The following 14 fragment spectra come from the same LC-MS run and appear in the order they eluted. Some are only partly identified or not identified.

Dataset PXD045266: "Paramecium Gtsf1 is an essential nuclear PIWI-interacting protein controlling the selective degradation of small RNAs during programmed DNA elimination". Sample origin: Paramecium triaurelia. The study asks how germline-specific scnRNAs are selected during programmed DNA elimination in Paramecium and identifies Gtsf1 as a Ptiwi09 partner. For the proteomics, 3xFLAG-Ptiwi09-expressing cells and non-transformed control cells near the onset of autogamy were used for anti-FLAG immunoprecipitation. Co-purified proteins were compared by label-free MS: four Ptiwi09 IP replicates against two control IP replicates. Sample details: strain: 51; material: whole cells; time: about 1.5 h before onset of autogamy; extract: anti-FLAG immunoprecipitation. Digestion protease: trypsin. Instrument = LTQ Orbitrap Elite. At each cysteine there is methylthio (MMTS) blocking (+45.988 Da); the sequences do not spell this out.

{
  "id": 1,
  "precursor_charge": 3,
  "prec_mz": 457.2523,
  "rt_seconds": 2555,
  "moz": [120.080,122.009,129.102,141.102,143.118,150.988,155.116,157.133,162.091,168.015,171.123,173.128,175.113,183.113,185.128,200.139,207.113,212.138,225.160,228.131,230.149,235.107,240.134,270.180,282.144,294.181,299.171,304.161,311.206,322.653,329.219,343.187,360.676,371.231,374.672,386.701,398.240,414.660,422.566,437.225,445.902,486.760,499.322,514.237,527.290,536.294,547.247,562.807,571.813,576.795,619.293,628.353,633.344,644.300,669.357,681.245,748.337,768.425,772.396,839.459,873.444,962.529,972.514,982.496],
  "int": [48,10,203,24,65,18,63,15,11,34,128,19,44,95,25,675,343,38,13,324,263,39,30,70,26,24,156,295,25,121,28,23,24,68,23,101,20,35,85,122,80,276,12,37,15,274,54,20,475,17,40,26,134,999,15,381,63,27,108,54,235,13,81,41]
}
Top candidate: NLAVVTKPGADQ[+0.9840]R, probability 0.99
Monoisotopic mass: 1368.7361 Da
Observed mass: 1368.735 Da
Residues whose order the peaks leave open: G9-D11, Q12-R13
Explained peaks:
mz,ion
304.161,y2
547.247,y5
644.300,y6
322.653,y6++
772.396,y7
386.701,y7++
873.444,y8
437.225,y8++
972.514,y9
486.760,y9++
536.294,y10++
571.813,y11++
628.353,y12++
228.131,b2
299.171,b3
398.240,b4
527.290,y10-H2O++
562.807,y11-H2O++
282.144,b3-NH3
200.139,a2
157.133,internal-LA-CO
185.128,internal-LA
212.138,internal-TK-H2O
230.149,internal-TK
270.180,internal-AVV
311.206,internal-VTK-H2O
329.219,internal-VTK
371.231,internal-AVVT

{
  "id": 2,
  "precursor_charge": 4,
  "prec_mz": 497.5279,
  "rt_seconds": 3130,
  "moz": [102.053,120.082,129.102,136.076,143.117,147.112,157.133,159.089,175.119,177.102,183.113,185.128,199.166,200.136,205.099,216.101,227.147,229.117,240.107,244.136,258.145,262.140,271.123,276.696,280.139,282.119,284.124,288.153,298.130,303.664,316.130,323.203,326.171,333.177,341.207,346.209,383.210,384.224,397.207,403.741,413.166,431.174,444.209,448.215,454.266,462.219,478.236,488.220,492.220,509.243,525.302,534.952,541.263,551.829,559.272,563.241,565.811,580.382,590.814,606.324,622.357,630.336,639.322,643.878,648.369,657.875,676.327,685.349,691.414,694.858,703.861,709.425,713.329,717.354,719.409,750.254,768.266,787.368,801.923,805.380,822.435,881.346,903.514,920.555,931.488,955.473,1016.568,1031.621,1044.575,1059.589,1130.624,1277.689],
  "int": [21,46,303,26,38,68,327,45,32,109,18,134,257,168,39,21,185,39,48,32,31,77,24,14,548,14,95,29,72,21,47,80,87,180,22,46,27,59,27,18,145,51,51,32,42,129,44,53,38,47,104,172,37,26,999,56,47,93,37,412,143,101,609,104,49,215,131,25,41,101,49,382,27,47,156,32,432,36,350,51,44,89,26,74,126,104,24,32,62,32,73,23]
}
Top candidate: AIAKPVEPPKPDAIPEADK as its M+1 isotope, probability 0.99
Monoisotopic mass: 1985.0833 Da
Observed mass: 1986.082 Da (M+1 peak)
Residues whose order the peaks leave open: A1-I2, A3-K4, P5-V6, P9-K10, P11-D12
Explained peaks:
mz,ion
147.112,y1
262.140,y2
333.177,y3
462.219,y4
559.272,y5
280.139,y5++
955.473,y9
478.236,y9++
590.814,y11++
703.861,y13++
801.923,y15++
534.952,y15+++
185.128,b2
580.382,b6
709.425,b7
403.741,b8++
1031.621,b10
622.357,b12++
657.875,b13++
129.102,y1-H2O
444.209,y4-H2O
541.263,y5-H2O
630.336,y12-H2O++
694.858,y13-H2O++
691.414,b7-H2O
346.209,b7-H2O++
157.133,a2
229.117,internal-VE
284.124,internal-PDA
326.171,internal-PVE
397.207,internal-PDAI
413.166,internal-PEAD
454.266,internal-KPVE
606.324,internal-PPKPDA
648.369,internal-PVEPPK

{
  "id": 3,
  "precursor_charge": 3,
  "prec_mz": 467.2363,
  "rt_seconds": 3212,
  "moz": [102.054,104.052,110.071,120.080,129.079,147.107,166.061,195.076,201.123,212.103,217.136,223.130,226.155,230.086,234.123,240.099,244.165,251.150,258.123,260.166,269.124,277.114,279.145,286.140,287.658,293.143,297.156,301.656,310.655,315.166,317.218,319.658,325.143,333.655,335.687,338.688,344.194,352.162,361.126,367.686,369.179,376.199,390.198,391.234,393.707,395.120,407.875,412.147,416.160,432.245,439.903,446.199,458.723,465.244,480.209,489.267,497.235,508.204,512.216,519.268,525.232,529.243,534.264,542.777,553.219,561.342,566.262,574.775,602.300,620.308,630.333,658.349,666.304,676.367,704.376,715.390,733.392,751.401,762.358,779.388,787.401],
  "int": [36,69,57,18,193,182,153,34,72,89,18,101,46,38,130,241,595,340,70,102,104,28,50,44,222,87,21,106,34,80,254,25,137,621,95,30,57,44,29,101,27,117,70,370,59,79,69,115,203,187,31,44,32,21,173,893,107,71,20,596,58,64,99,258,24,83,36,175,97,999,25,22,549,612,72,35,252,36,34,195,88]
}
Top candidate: not identified
Observed mass: 1398.687 Da

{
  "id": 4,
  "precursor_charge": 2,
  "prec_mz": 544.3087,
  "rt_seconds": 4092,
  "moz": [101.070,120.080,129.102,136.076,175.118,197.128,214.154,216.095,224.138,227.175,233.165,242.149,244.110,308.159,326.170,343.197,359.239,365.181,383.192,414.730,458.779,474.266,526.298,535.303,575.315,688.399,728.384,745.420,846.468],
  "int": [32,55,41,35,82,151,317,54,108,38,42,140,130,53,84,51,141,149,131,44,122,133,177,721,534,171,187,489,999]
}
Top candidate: QLTGLTDAIR, probability 0.99
Monoisotopic mass: 1086.6033 Da
Observed mass: 1086.603 Da
Residues whose order the peaks leave open: Q1-L2, A8-I9
Explained peaks:
mz,ion
175.118,y1
359.239,y3
474.266,y4
575.315,y5
688.399,y6
745.420,y7
846.468,y8
242.149,b2
343.197,b3
728.384,y7-NH3
414.730,y8-H2O++
224.138,b2-H2O
326.170,b3-NH3
383.192,b4-NH3
101.070,a1
214.154,a2
535.303,p-H2O++

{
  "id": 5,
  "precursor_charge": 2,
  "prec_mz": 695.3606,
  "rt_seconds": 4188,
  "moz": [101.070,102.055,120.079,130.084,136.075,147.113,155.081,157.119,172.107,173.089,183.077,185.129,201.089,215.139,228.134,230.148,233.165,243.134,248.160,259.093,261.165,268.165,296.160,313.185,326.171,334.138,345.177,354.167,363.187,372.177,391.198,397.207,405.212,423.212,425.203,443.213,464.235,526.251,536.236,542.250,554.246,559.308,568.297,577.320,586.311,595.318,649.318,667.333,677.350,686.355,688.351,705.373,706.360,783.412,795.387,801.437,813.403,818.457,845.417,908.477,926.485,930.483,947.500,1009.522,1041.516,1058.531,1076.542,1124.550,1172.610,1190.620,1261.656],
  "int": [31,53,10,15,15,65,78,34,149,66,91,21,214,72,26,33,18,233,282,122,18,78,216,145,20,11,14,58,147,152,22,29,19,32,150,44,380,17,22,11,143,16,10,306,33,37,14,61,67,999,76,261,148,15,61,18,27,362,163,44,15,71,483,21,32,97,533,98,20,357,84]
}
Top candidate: Q[+0.9840]ALEELQITDTK, probability 0.99
Monoisotopic mass: 1388.7035 Da
Observed mass: 1388.707 Da
Residues whose order the peaks leave open: Q1-A2
Explained peaks:
mz,ion
147.113,y1
248.160,y2
363.187,y3
464.235,y4
577.320,y5
705.373,y6
818.457,y7
947.500,y8
1076.542,y9
595.318,y10++
201.089,b2
443.213,b4
813.403,b7
926.485,b8
130.084,y1-NH3
230.148,y2-H2O
345.177,y3-H2O
559.308,y5-H2O
688.351,y6-NH3
801.437,y7-NH3
930.483,y8-NH3
1058.531,y9-H2O
1172.610,y10-NH3
586.311,y10-H2O++
183.077,b2-H2O
296.160,b3-H2O
425.203,b4-H2O
554.246,b5-H2O
667.333,b6-H2O
795.387,b7-H2O
908.477,b8-H2O
1009.522,b9-H2O
1124.550,b10-H2O
102.055,a1
173.089,a2
686.355,p-H2O++
185.129,internal-AL
215.139,internal-IT
243.134,internal-LE
259.093,internal-EE
354.167,internal-LEE-H2O
372.177,internal-LEE
101.070,immonium Q

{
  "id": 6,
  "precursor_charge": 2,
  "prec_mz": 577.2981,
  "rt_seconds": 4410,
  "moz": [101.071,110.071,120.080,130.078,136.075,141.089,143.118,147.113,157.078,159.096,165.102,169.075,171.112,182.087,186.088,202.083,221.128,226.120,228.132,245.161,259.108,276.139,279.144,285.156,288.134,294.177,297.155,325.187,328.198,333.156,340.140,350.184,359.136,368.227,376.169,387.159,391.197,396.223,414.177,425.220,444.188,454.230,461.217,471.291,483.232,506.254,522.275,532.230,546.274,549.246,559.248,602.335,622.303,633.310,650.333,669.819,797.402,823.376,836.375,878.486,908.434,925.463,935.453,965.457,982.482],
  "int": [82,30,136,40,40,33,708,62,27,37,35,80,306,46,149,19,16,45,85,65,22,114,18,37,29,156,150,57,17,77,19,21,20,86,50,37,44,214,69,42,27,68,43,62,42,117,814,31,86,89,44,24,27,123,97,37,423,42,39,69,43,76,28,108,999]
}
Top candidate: AVGQFQPMFK as its M+1 isotope, probability 0.99
Monoisotopic mass: 1151.5798 Da
Observed mass: 1152.582 Da (M+1 peak)
Residues whose order the peaks leave open: A1-V2
Explained peaks:
mz,ion
147.113,y1
294.177,y2
425.220,y3
522.275,y4
650.333,y5
797.402,y6
925.463,y7
982.482,y8
171.112,b2
228.132,b3
633.310,y5-NH3
908.434,y7-NH3
965.457,y8-NH3
483.232,y8-NH3++
143.118,a2
186.088,internal-GQ
226.120,internal-QP
285.156,internal-VGQ
333.156,internal-GQF
376.169,internal-PMF
461.217,internal-GQFQ
101.071,immonium Q
120.080,immonium F

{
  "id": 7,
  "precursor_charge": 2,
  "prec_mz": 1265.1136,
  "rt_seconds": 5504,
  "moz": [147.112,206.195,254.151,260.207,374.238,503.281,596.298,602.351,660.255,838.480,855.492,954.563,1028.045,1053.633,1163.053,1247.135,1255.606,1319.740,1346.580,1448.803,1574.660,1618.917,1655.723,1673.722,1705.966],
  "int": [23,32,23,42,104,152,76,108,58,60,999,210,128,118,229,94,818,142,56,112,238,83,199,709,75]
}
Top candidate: ENTEGEYSGLEHEVVPGVVENLK as its M+1 isotope, probability 0.90
Monoisotopic mass: 2527.2078 Da
Observed mass: 2528.213 Da (M+1 peak)
Residues whose order the peaks leave open: E1-E6, Y7-E11, H12-E13, P16-V18, N21-L22
Explained peaks:
mz,ion
147.112,y1
374.238,y3
503.281,y4
602.351,y5
855.492,y8
954.563,y9
1053.633,y10
1319.740,y12
660.255,b6
1574.660,b14
1673.722,b15
838.480,y8-NH3
1655.723,b15-H2O
1255.606,p-H2O++
254.151,internal-VPG

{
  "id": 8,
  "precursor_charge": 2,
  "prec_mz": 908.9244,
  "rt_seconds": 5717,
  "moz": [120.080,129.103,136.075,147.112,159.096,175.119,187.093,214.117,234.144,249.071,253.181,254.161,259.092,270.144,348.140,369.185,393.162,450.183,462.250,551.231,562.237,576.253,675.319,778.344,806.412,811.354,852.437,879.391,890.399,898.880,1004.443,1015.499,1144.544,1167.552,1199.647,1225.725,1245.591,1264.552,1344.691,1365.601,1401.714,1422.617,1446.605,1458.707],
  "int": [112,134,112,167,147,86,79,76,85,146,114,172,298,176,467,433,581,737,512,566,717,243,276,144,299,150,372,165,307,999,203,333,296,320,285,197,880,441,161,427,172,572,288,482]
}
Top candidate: EEVGGVTEYGYGLWTR as its M+1 isotope, probability 0.90
Monoisotopic mass: 1814.8475 Da
Observed mass: 1815.834 Da (M+1 peak)
Residues whose order the peaks leave open: G4-V6, G10-L13, W14-T15
Explained peaks:
mz,ion
175.119,y1
462.250,y3
852.437,y7
1015.499,y8
1144.544,y9
1245.591,y10
1458.707,y13
259.092,b2
214.117,internal-VGG
136.075,immonium Y

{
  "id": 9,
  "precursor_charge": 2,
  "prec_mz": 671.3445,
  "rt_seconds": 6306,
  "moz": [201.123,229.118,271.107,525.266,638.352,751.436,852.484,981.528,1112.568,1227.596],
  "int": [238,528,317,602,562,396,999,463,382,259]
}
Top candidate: LDMETLLSQYK as its M+1 isotope, probability 0.99
Monoisotopic mass: 1339.6694 Da
Observed mass: 1340.674 Da (M+1 peak)
Residues whose order the peaks leave open: S8-K11
Explained peaks:
mz,ion
525.266,y4
638.352,y5
751.436,y6
852.484,y7
981.528,y8
1112.568,y9
1227.596,y10
229.118,b2
201.123,a2

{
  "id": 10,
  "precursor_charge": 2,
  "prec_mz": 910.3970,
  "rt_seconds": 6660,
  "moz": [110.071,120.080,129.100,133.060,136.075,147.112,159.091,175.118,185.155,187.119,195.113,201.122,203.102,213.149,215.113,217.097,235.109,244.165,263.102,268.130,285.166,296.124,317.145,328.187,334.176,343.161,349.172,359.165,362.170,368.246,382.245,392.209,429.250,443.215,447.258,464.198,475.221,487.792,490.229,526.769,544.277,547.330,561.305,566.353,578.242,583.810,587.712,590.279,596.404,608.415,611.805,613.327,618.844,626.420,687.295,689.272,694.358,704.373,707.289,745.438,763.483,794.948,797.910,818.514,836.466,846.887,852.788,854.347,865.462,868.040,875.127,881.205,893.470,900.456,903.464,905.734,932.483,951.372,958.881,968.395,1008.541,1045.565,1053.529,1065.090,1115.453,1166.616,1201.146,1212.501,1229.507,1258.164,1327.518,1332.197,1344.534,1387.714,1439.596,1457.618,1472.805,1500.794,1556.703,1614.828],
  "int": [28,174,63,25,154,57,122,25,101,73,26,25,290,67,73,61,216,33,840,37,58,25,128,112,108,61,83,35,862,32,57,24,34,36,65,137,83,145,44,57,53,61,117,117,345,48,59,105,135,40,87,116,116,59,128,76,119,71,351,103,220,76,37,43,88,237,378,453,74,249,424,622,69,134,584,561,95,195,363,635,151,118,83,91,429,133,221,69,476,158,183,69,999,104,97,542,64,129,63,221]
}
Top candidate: FDVLDNFNFENDDSK as its M+1 isotope, probability 0.99
Monoisotopic mass: 1817.7744 Da
Observed mass: 1818.779 Da (M+1 peak)
Residues whose order the peaks leave open: F1-D2, N6-F7, D13-S14
Explained peaks:
mz,ion
147.112,y1
349.172,y3
464.198,y4
578.242,y5
707.289,y6
854.347,y7
968.395,y8
1229.507,y10
1344.534,y11
1457.618,y12
263.102,b2
362.170,b3
590.279,b5
129.100,y1-H2O
689.272,y6-H2O
951.372,y8-NH3
1327.518,y11-NH3
1439.596,y12-H2O
687.295,b6-NH3
235.109,a2
334.176,a3
328.187,internal-DVL
343.161,internal-LDN
443.215,internal-DVLD
490.229,internal-LDNF
120.080,immonium F

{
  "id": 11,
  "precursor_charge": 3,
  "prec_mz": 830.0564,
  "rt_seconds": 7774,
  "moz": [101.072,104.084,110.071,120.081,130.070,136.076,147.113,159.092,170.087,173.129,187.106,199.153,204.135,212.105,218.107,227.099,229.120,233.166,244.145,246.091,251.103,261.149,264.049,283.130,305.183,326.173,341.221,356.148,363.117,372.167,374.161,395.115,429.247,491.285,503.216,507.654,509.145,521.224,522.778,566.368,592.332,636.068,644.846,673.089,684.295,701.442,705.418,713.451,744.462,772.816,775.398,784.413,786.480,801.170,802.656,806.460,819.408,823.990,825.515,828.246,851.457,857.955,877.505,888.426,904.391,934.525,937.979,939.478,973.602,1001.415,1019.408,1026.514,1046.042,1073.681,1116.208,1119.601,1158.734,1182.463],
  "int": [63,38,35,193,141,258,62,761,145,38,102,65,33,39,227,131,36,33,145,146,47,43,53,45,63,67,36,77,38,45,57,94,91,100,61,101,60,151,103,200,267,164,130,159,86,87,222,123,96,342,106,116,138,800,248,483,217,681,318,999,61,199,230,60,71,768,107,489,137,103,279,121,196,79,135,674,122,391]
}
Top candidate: NMCNVYFDLSLLNHSNDQLAK as its M+3 isotope, probability 0.70; alternatively other, probability 0.30
Observed mass: 2487.147 Da (M+3 peak)
Explained peaks:
mz,ion
147.113,y1
775.398,y7
1026.514,y9
784.413,y14++
857.955,y15++
939.478,y16++
1046.042,y18++
246.091,b2
101.072,immonium Q
110.071,immonium H
120.081,immonium F
136.076,immonium Y

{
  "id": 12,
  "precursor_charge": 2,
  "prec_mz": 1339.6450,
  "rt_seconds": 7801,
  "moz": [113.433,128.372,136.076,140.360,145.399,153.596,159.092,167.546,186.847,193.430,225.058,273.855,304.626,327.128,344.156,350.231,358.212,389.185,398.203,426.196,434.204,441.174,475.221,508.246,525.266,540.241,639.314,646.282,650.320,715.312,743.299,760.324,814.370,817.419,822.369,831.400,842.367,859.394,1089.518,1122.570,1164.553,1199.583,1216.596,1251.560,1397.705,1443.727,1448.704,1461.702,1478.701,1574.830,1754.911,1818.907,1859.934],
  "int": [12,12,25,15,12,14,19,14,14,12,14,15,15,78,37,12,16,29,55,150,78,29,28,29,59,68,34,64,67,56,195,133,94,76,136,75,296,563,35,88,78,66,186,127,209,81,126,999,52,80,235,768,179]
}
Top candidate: VGYNPDNVPFIPISGWVGDNM[+15.9949]LEK as its M+1 isotope, probability 0.90
Monoisotopic mass: 2676.2894 Da
Observed mass: 2677.275 Da (M+1 peak)
Residues whose order the peaks leave open: V1-N4, P5-D6, P9-I11, P12-I13, S14-V17, G18-D19, N20-K24
Explained peaks:
mz,ion
650.320,y5
822.369,y7
1251.560,y11
1461.702,y13
1818.907,y16
1122.570,y20++
434.204,b4
646.282,b6
760.324,b7
859.394,b8
1216.596,b11
1089.518,y9-H2O
1397.705,y13-CH4SO
1754.911,y16-CH4SO
743.299,b7-NH3
842.367,b8-NH3
1199.583,b11-NH3
831.400,a8
327.128,internal-NPD
358.212,internal-PFI
426.196,internal-PDNV
441.174,internal-NPDN
136.076,immonium Y
159.092,immonium W

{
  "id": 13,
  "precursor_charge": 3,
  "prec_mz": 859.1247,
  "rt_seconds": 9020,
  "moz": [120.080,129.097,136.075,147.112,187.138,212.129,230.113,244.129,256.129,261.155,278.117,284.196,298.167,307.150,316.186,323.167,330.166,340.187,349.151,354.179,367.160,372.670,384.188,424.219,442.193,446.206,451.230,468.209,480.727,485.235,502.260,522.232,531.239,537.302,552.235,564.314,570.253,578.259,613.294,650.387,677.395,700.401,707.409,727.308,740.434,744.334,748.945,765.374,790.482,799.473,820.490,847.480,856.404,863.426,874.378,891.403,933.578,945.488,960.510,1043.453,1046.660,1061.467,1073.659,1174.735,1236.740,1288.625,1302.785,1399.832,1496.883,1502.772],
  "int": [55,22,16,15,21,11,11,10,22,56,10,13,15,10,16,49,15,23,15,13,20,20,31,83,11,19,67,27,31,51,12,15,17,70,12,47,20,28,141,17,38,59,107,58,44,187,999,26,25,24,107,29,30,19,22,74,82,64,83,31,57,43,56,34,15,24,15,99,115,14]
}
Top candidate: [+26.0157]-QTQTQMFSTPPQQLILGIIYNK, probability 0.85; alternatively other, probability 0.15
Monoisotopic mass: 2574.3516 Da
Observed mass: 2574.352 Da
Residues whose order the peaks leave open: Q1-T2
Explained peaks:
mz,ion
147.112,y1
261.155,y2
424.219,y3
537.302,y4
650.387,y5
707.409,y6
820.490,y7
933.578,y8
1046.660,y9
1302.785,y11
1399.832,y12
1496.883,y13
748.945,y13++
799.473,y14++
256.129,b2
384.188,b3
485.235,b4
613.294,b5
744.334,b6
891.403,b7
244.129,y2-NH3
740.434,y13-NH3++
367.160,b3-NH3
468.209,b4-NH3
727.308,b6-NH3
874.378,b7-NH3
1061.467,b9-H2O
230.113,internal-TQ
284.196,internal-ILG
354.179,internal-PQQ
451.230,internal-PPQQ
564.314,internal-PPQQL
677.395,internal-PPQQLI
120.080,immonium F
136.075,immonium Y

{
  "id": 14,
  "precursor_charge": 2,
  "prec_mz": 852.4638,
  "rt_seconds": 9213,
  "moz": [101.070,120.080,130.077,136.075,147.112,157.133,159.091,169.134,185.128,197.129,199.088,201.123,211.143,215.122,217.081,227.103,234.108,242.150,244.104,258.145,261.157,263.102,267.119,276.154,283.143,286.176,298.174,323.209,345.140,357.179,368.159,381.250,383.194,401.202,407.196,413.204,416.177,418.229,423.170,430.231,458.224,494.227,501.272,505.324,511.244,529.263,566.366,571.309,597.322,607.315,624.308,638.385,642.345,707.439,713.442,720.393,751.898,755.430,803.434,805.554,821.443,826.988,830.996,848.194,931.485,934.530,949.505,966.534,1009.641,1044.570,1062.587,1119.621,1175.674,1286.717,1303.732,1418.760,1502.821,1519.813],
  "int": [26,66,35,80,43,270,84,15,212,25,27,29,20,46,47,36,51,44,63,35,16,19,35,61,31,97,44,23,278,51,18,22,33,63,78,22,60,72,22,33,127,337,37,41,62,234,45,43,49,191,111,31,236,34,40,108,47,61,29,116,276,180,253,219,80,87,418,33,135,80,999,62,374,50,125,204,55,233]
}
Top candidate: QLESAILSSKQDGLSK, probability 0.65; alternatively other, probability 0.35
Observed mass: 1702.913 Da
Explained peaks:
mz,ion
147.112,y1
949.505,y9
1062.587,y10
1175.674,y11
242.150,b2
458.224,b4
529.263,b5
642.345,b6
755.430,b7
501.272,y5-H2O
931.485,y9-H2O
1044.570,y10-H2O
511.244,b5-H2O
101.070,a1
430.231,a4
258.145,internal-GLS
401.202,internal-LESA